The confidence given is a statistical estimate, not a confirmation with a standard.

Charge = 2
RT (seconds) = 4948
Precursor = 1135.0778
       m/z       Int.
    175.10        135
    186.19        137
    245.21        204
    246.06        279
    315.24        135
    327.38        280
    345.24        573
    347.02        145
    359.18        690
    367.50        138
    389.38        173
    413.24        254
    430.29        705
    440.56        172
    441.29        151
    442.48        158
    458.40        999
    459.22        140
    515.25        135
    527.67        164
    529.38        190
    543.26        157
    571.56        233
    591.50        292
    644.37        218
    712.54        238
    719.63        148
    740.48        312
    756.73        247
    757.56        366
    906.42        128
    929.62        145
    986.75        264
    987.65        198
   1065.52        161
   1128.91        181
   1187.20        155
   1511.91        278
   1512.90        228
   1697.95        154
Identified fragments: b2 = 245.21; b3 = 359.18; y3 = 389.38; b4-NH3 = 441.29; b4 = 458.40; b4+i = 459.22; y10^2 = 529.38; b5 = 571.56; y5 = 591.50; y6 = 719.63; b7-NH3 = 740.48; y14^2 = 756.73; b7 = 757.56; y17^2 = 906.42; y8 = 929.62; y9 = 986.75; y9+i = 987.65; y14 = 1511.91; y14+i = 1512.90; y16 = 1697.95
Best candidate: IMNVIGEPIDEAGPIQSDTLR isolated at M+1
Posterior probability: 65%
Close rivals: anything else, 35%
Observed mass: 2268.141 Da (M+1 peak)

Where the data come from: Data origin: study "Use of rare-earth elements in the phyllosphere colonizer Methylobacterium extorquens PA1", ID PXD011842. Organism of origin: Methylorubrum extorquens PA1. Sample conditions: strain: PA1; material: bacterial cells. Proteolysis was carried out with trypsin. Fragmentation: HCD; instrument: Orbitrap Fusion. Fragment m/z values are accurate only to about 0.5.